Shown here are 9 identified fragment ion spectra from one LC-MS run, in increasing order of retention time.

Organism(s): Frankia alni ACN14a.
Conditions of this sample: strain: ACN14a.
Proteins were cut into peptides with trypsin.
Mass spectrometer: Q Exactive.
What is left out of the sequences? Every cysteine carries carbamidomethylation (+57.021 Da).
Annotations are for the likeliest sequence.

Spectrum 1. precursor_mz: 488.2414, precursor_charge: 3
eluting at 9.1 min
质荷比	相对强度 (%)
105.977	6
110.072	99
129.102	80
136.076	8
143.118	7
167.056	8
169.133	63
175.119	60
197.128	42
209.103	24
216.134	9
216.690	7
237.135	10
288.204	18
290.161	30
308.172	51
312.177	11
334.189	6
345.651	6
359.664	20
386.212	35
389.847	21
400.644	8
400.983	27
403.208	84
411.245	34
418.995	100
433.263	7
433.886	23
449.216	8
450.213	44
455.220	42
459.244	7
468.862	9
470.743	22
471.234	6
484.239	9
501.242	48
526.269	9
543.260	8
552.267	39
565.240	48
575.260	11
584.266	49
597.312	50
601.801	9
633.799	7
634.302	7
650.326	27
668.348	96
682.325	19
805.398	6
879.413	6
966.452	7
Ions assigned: 175.119 is y1 +R, 450.213 is y4 +GAM[+15.9949], 565.240 is y5 +D, 584.266 is y10(2+), 389.847 is y10(3+), 633.799 is y11(2+) +V, 682.325 is y12(2+) +P, 455.220 is y12(3+), 197.128 is b2 +VP, 386.212 is y4-CH4SO, 501.242 is y5-CH4SO, 552.267 is y10-CH4SO(2+), 575.260 is y10-H2O(2+), 601.801 is y11-CH4SO(2+), 650.326 is y12-CH4SO(2+), 169.133 is a2, 334.189 is int PVH, 110.072 is imm H, 136.076 is imm Y, 634.302 is y11(2+) isotope
What it could be: {"VPVHSYSKDGAM[+15.9949]R": 0.99}
Formula: C62H99N19O20S
Bonds covered: 6 of 12
From protein: Catalase (katA, Q0RKZ4)
Precursor neutral mass: 1461.702 Da

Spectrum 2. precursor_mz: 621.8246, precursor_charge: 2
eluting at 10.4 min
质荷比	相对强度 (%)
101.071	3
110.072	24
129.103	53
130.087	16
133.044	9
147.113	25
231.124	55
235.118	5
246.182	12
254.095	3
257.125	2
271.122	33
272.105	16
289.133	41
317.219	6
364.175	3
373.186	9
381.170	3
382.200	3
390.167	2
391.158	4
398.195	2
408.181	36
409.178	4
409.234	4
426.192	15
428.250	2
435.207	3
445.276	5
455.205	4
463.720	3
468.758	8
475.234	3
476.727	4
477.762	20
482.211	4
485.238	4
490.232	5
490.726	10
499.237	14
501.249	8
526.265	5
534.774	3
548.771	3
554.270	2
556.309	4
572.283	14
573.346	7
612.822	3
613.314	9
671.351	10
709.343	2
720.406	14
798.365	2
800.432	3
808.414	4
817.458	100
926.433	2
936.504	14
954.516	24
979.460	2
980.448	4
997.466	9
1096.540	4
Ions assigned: 147.113 is y1 +K, 246.182 is y2 +V, 317.219 is y3 +A, 445.276 is y4 +Q, 720.406 is y6 +FQ, 817.458 is y7 +P, 409.234 is y7(2+), 954.516 is y8 +H, 477.762 is y8(2+), 289.133 is b2 +CK, 426.192 is b3 +H, 798.365 is b6 +PFQ, 926.433 is b7 +Q, 463.720 is b7(2+), 997.466 is b8 +A, 499.237 is b8(2+), 1096.540 is b9 +V, 548.771 is b9(2+), 129.103 is y1-H2O, 130.087 is y1-NH3, 428.250 is y4-NH3, 556.309 is y5-NH3, 800.432 is y7-NH3, 271.122 is b2-H2O, 272.105 is b2-NH3, 408.181 is b3-H2O, 455.205 is b7-NH3(2+), 979.460 is b8-H2O, 980.448 is b8-NH3, 490.232 is b8-H2O(2+), 490.726 is b8-NH3(2+), 133.044 is a1, 398.195 is a3, 612.822 is precursor-H2O(2+), 613.314 is precursor-NH3(2+), 235.118 is int HP, 257.125 is int QQ, 373.186 is int PFQ, 475.234 is int FQQA, 501.249 is int PFQQ, 572.283 is int PFQQA, 671.351 is int PFQQAV, 101.071 is imm Q, 110.072 is imm H
What it could be: {"CKHPFQQAVK": 0.99}
Formula: C55H87N17O14S
Bonds covered: 7 of 9
From protein: Chaperone protein DnaK (dnaK, Q0RBC4)
Precursor neutral mass: 1241.635 Da

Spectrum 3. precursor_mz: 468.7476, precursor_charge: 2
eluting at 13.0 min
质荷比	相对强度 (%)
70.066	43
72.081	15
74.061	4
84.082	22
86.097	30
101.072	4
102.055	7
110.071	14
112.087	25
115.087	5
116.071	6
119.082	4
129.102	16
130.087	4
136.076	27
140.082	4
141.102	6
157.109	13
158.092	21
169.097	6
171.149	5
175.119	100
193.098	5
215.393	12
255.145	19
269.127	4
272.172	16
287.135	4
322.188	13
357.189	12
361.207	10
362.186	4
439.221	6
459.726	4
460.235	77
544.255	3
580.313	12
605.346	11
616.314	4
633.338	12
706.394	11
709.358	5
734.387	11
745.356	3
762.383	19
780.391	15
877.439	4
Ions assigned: 175.119 is y1 +R, 580.313 is y4 +LYE, 709.358 is y5 +E, 780.391 is y6 +A, 357.189 is b3 +RAE, 633.338 is b5 +LY, 762.383 is b6 +E, 157.109 is y1-H2O, 158.092 is y1-NH3, 287.135 is y2-NH3, 616.314 is b5-NH3, 745.356 is b6-NH3, 605.346 is a5, 734.387 is a6, 460.235 is precursor-NH3(2+), 86.097 is imm L/I, 102.055 is imm E, 112.087 is imm R-NH3, 136.076 is imm Y
What it could be: {"RAELYER": 0.99}
Formula: C40H65N13O13
Bonds covered: 5 of 6
From protein: Precorrin-6A synthase [deacetylating] (FRAAL2802, Q0RM06)
Precursor neutral mass: 935.481 Da

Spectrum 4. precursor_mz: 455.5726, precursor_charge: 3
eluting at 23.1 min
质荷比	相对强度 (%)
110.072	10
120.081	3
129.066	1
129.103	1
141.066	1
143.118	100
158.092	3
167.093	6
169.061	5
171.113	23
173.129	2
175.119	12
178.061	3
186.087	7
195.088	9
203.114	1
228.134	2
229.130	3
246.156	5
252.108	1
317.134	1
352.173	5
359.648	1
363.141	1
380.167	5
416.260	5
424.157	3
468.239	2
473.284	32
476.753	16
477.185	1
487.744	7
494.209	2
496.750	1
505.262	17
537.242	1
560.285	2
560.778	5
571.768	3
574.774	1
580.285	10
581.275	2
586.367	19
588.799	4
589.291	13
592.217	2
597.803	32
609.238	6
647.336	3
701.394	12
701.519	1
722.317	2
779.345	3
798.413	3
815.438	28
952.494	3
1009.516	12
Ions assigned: 175.119 is y1 +R, 246.156 is y2 +A, 416.260 is y4 +GL, 473.284 is y5 +G, 586.367 is y6 +L, 701.394 is y7 +D, 815.438 is y8 +N, 952.494 is y9 +H, 476.753 is y9(2+), 1009.516 is y10 +G, 505.262 is y10(2+), 597.803 is y12(2+) +GQ, 647.336 is y13(2+) +V, 171.113 is b2 +AV, 228.134 is b3 +G, 779.345 is b8, 560.285 is b12(2+), 158.092 is y1-NH3, 229.130 is y2-NH3, 798.413 is y8-NH3, 468.239 is y9-NH3(2+), 496.750 is y10-NH3(2+), 560.778 is y11-NH3(2+), 588.799 is y12-H2O(2+), 589.291 is y12-NH3(2+), 143.118 is a2, 167.093 is int GH-CO, 186.087 is int GQ, 195.088 is int GH, 252.108 is int HN, 380.167 is int GQGH, 424.157 is int GHND, 110.072 is imm H
What it could be: {"AVGQGHNDLGGLAR": 0.99}
Formula: C56H93N21O19
Bonds covered: 12 of 13
From protein: Tellurium resistance protein (FRAAL0606, Q0RT23)
Precursor neutral mass: 1363.696 Da

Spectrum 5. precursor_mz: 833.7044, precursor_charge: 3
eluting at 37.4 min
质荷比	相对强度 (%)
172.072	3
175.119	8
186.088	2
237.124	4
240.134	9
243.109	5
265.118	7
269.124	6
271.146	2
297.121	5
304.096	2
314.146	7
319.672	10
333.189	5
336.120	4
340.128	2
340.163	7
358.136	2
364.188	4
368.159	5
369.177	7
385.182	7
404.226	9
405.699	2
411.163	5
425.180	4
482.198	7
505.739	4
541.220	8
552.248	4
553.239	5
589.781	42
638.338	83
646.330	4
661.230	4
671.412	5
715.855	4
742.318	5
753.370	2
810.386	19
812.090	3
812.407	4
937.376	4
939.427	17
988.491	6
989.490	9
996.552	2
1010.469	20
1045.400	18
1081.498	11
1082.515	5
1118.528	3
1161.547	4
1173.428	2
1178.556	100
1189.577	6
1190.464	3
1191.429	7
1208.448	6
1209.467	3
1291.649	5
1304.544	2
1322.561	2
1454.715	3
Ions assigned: 175.119 is y1 +R, 333.189 is y3 +SA, 404.226 is y4 +A, 271.146 is y5(2+) +H, 638.338 is y6 +P, 319.672 is y6(2+), 753.370 is y7 +D, 810.386 is y8 +G, 405.699 is y8(2+), 939.427 is y9 +E, 1010.469 is y10 +A, 505.739 is y10(2+), 1081.498 is y11 +A, 1178.556 is y12 +P, 589.781 is y12(2+), 1291.649 is y13 +L, 646.330 is y13(2+), 1454.715 is y14 +Y, 314.146 is b4, 385.182 is b5 +A, 742.318 is b10, 1045.400 is b13 +MGD, 1208.448 is b14 +Y, 1161.547 is y12-NH3, 297.121 is b4-NH3, 368.159 is b5-NH3, 425.180 is b6-NH3, 482.198 is b7-NH3, 552.248 is b8-H2O, 553.239 is b8-NH3, 1190.464 is b14-H2O, 1191.429 is b14-NH3, 1304.544 is b15-NH3, 172.072 is int GN, 186.088 is int NA, 240.134 is int PAA, 243.109 is int AGN, 304.096 is int GDM, 336.120 is int GDY, 369.177 is int PAAE
What it could be: {"AAGNAGGAGDMGDYLPAAEGDPHASAR": 0.99}
Formula: C102H155N33O39S
Bonds covered: 16 of 26
From protein: Nucleotide pyrophosphatase (FRAAL6035, Q0RD15)
Precursor neutral mass: 2498.091 Da

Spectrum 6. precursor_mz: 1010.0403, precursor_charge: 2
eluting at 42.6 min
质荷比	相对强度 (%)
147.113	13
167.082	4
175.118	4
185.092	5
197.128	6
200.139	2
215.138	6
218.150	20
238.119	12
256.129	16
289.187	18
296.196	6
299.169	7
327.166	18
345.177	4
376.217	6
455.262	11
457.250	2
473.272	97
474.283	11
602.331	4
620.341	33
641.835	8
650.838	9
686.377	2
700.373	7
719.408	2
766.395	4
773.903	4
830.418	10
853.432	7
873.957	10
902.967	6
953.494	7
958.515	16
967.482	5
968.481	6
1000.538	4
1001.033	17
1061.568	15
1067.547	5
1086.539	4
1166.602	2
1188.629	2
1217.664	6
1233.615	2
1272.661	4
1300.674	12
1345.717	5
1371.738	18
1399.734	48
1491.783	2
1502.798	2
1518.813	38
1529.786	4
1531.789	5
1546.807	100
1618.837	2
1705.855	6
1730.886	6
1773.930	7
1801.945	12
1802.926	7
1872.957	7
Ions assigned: 147.113 is y1 +K, 218.150 is y2 +A, 289.187 is y3 +A, 376.217 is y4 +S, 473.272 is y5 +P, 620.341 is y6 +F, 719.408 is y7 +V, 1061.568 is y11, 1217.664 is y12 +R, 1345.717 is y13 +Q, 1531.789 is y14 +W, 766.395 is y14(2+), 1618.837 is y15 +S, 1705.855 is y16 +S, 853.432 is y16(2+), 902.967 is y17(2+) +V, 953.494 is y18(2+) +T, 215.138 is b2 +LT, 958.515 is b8, 1300.674 is b12, 650.838 is b12(2+), 1399.734 is b13 +V, 700.373 is b13(2+), 1546.807 is b14 +F, 773.903 is b14(2+), 1730.886 is b16 +PS, 1801.945 is b17 +A, 1872.957 is b18 +A, 200.139 is y2-H2O, 455.262 is y5-H2O, 602.331 is y6-H2O, 197.128 is b2-H2O, 296.196 is b3-H2O, 641.835 is b12-H2O(2+), 1529.786 is b14-NH3, 1272.661 is a12, 1371.738 is a13, 1518.813 is a14, 1773.930 is a17, 1001.033 is precursor-H2O(2+), 167.082 is int PS-H2O, 185.092 is int PS, 238.119 is int PSA-H2O, 256.129 is int PSA, 327.166 is int PSAA, 345.177 is int SSAV
What it could be: {"LTVSSWQRPSSAVFPSAAK": 0.99}
Formula: C91H143N25O27
Bonds covered: 15 of 18
From protein: Branched-chain amino acid aminotransferase (FRAAL4661, Q0RGT3)
Precursor neutral mass: 2018.066 Da

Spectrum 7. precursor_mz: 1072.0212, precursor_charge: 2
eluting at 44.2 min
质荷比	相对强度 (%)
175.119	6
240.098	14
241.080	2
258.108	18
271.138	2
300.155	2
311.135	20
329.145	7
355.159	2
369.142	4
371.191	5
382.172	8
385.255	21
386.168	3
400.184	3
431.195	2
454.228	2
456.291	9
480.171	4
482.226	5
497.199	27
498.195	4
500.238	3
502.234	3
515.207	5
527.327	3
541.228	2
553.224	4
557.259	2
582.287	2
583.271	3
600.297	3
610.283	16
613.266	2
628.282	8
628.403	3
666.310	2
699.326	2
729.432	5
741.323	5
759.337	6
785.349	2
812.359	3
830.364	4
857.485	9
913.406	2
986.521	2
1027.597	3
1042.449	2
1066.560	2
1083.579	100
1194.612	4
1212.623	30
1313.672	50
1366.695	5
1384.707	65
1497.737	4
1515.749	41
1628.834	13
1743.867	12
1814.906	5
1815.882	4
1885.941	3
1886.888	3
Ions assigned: 175.119 is y1 +R, 385.255 is y3 +PL, 456.291 is y4 +A, 527.327 is y5 +A, 729.432 is y7 +TT, 857.485 is y8 +Q, 986.521 is y9 +E, 1083.579 is y10 +P, 1212.623 is y11 +E, 1313.672 is y12 +T, 1384.707 is y13 +A, 1515.749 is y14 +M, 1628.834 is y15 +L, 1743.867 is y16 +D, 1814.906 is y17 +A, 1885.941 is y18 +A, 258.108 is b2 +EQ, 329.145 is b3 +A, 400.184 is b4 +A, 515.207 is b5 +D, 628.282 is b6 +L, 759.337 is b7 +M, 830.364 is b8 +A, 1066.560 is y10-NH3, 1194.612 is y11-H2O, 1366.695 is y13-H2O, 1497.737 is y14-H2O, 240.098 is b2-H2O, 241.080 is b2-NH3, 311.135 is b3-H2O, 382.172 is b4-H2O, 497.199 is b5-H2O, 610.283 is b6-H2O, 741.323 is b7-H2O, 812.359 is b8-H2O, 913.406 is b9-H2O, 1042.449 is b10-H2O, 600.297 is a6, 271.138 is int QAA, 300.155 is int ADL, 355.159 is int PEQ, 371.191 is int AADL, 386.168 is int QAAD, 431.195 is int ADLM, 557.259 is int PEQTT
What it could be: {"EQAADLMATEPEQTTAAPLR": 0.99}
Formula: C89H147N25O34S
Bonds covered: 16 of 19
From protein: PPM-type phosphatase domain-containing protein (FRAAL6686, Q0RB79)
Precursor neutral mass: 2142.028 Da

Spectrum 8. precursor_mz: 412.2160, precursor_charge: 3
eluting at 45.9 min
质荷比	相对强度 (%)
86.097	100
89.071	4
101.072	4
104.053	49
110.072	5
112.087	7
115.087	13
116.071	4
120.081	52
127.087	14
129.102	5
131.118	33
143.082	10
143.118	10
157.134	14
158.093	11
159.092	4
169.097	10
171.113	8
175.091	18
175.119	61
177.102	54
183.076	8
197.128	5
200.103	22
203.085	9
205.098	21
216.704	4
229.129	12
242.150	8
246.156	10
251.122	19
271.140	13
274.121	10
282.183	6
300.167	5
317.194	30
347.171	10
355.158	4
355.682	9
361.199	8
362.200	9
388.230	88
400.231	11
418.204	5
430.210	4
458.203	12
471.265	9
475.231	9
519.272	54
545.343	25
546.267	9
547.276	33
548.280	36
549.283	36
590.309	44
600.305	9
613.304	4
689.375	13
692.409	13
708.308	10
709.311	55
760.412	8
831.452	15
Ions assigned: 175.119 is y1 +R, 246.156 is y2 +A, 317.194 is y3 +A, 388.230 is y4 +A, 519.272 is y5 +M, 590.309 is y6 +A, 689.375 is y7 +V, 760.412 is y8 +A, 831.452 is y9 +A, 205.098 is b2 +GF, 475.231 is b5 +AQA, 546.267 is b6 +A, 158.093 is y1-NH3, 229.129 is y2-NH3, 300.167 is y3-NH3, 458.203 is b5-NH3, 177.102 is a2, 115.087 is int AA-CO, 143.082 is int AA, 143.118 is int AV-CO, 171.113 is int AV, 175.091 is int AM-CO, 200.103 is int AQ, 203.085 is int AM, 242.150 is int AAV, 271.140 is int AQA, 274.121 is int AMA, 347.171 is int FAQ, 101.072 is imm Q, 104.053 is imm M, 112.087 is imm R-NH3, 120.081 is imm F
What it could be: {"GFAQAAVAMAAAR": 0.99}
Formula: C53H87N17O15S
Bonds covered: 10 of 12
From protein: CTP synthase (glutamine hydrolyzing) (FRAAL6788, Q0RAX9)
Precursor neutral mass: 1233.626 Da

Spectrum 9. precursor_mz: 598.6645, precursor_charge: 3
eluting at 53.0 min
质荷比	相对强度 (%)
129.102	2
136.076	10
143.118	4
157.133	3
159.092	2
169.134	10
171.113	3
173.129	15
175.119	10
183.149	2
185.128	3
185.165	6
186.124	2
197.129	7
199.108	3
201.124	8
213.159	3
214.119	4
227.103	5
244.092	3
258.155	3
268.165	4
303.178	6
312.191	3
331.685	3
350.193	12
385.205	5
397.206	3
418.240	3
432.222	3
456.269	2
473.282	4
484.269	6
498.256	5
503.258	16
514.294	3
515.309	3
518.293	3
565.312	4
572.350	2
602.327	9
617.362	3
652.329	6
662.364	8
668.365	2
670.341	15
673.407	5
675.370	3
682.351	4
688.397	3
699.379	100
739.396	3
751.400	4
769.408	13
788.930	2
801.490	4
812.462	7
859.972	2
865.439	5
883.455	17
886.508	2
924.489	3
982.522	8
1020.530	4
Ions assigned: 175.119 is y1 +R, 303.178 is y3 +AG, 432.222 is y4 +E, 503.258 is y5 +A, 602.327 is y6 +V, 699.379 is y7 +P, 350.193 is y7(2+), 812.462 is y8 +L, 456.269 is y9(2+) +V, 199.108 is b2 +TP, 312.191 is b3 +I, 670.341 is b7, 769.408 is b8 +V, 883.455 is b9 +N, 982.522 is b10 +V, 682.351 is y7-NH3, 652.329 is b7-H2O, 751.400 is b8-H2O, 865.439 is b9-H2O, 171.113 is a2, 169.134 is int PV-CO, 185.165 is int VL-CO, 186.124 is int VN-CO, 197.129 is int PV, 213.159 is int VL, 214.119 is int VN, 268.165 is int PVA, 397.206 is int PVAE, 498.256 is int PITAD
What it could be: {"TPITADAVNVLPVAEAGR": 0.99}
Formula: C78H132N22O26
Bonds covered: 12 of 17
From protein: Probable allantoicase (alc, Q0RQQ6)
Precursor neutral mass: 1792.972 Da